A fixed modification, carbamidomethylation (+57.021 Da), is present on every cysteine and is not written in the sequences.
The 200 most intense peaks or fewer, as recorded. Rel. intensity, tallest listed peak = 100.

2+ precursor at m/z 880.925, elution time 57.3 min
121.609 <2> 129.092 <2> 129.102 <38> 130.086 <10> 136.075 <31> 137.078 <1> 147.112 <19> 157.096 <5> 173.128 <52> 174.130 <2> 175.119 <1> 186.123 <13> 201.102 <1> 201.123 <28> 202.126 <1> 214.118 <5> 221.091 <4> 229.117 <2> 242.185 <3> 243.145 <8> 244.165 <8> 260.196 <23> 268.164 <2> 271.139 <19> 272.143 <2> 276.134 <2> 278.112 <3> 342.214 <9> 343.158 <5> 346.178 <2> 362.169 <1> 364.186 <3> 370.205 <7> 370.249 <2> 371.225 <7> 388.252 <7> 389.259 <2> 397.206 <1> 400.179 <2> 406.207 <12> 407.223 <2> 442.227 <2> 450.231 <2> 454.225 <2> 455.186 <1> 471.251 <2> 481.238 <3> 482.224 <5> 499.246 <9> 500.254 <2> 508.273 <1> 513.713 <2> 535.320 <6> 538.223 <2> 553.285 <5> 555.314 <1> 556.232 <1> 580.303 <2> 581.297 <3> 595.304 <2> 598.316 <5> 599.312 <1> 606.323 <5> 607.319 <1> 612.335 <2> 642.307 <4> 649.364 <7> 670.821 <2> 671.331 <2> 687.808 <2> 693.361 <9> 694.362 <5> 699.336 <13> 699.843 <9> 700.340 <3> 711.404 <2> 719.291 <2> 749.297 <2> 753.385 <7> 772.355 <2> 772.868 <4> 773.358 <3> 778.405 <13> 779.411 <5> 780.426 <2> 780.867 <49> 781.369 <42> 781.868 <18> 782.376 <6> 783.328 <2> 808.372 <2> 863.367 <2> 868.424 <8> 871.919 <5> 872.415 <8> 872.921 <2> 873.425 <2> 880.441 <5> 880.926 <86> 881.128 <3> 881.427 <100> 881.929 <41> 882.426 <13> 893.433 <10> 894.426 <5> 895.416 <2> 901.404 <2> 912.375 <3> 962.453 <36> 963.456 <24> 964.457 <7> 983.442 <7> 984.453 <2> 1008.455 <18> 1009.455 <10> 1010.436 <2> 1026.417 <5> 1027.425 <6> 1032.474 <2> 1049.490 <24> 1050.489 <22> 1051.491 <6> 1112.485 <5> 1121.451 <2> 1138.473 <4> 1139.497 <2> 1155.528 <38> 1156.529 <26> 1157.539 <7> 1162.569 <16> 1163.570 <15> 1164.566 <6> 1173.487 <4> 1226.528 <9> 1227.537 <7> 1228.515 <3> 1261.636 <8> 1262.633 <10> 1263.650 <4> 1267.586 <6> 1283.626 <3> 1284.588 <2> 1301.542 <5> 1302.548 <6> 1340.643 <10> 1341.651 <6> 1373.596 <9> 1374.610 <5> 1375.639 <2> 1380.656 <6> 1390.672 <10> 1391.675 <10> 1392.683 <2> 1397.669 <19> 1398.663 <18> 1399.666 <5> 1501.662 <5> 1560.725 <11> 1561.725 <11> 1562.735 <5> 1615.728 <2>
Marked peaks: 147.11 -> y1 +K, 260.20 -> y2 +L, 388.25 -> y3 +Q, 535.32 -> y4 +F, 649.36 -> y5 +N, 778.41 -> y6 +E, 893.43 -> y7 +D, 1008.46 -> y8 +D, 1155.53 -> y9 +F, 1283.63 -> y10 +K, 642.31 -> y10++, 1340.64 -> y11 +G, 670.82 -> y11++, 1397.67 -> y12 +G, 699.34 -> y12++, 1560.73 -> y13 +Y, 780.87 -> y13++, 201.12 -> b2 +SI, 364.19 -> b3 +Y, 606.32 -> b6 +GGK, 753.39 -> b7 +F, 868.42 -> b8 +D, 983.44 -> b9 +D, 1112.49 -> b10 +E, 1226.53 -> b11 +N, 1373.60 -> b12 +F, 1501.66 -> b13 +Q, 129.10 -> y1-H2O, 130.09 -> y1-NH3, 242.19 -> y2-H2O, 371.23 -> y3-NH3, 772.36 -> y13-NH3++, 346.18 -> b3-H2O, 173.13 -> a2, 871.92 -> parent-H2O++, 872.42 -> parent-NH3++, 880.93 -> parent++, 186.12 -> internal GK, 221.09 -> internal YG, 243.15 -> internal GGK, 276.13 -> internal FQ, 278.11 -> internal YGG, 406.21 -> internal YGGK, 136.08 -> imm. Y, 137.08 -> imm. Y iso1, 174.13 -> a2 iso1, 202.13 -> b2 iso1, 389.26 -> y3 iso1, 699.84 -> y12++ iso1, 700.34 -> y12++ iso2, 779.41 -> y6 iso1, 781.37 -> y13++ iso1, 781.87 -> y13++ iso2, 782.38 -> y13++ iso3, 872.92 -> parent-NH3++ iso1, 873.43 -> parent-NH3++ iso2, 881.43 -> parent++ iso1, 881.93 -> parent++ iso2, 882.43 -> parent++ iso3, 984.45 -> b9 iso1, 1009.46 -> y8 iso1, 1156.53 -> y9 iso1, 1157.54 -> y9 iso2, 1227.54 -> b11 iso1, 1341.65 -> y11 iso1, 1374.61 -> b12 iso1, 1398.66 -> y12 iso1, 1399.67 -> y12 iso2, 1561.73 -> y13 iso1, 1562.74 -> y13 iso2
Plausible peptides:
1. SIYGGKFDDENFQLK (99%)
Elemental formula: C80H117N19O26
Calculated mass: 1759.8417 Da
Intensity explained: 68%
Bonds covered: 13 of 14
Protein: Peptidyl-prolyl cis-trans isomerase (100114083, K7IM71)
Location: 77-91
Order taken from the database: S1-I2
Another precursor seems to contribute: GVNVEVLSPGDGQTYPK [z=2] - 157.10 -> b2, 244.17 -> y2, 271.14 -> b3, 370.21 -> b4, 499.25 -> b5, 508.27 -> y4, 598.32 -> b6, 711.40 -> b7, 962.45 -> y9, 1049.49 -> y10, 1162.57 -> y11, 1261.64 -> y12, 1390.67 -> y13

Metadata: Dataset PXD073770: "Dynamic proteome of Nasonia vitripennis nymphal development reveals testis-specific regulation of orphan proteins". Sample source (organism): Nasonia vitripennis. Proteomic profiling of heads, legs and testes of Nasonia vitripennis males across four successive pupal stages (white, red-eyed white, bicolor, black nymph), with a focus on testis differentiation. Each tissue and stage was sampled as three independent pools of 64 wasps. Protein digestion was performed with trypsin. Spectrometer: Q Exactive HF.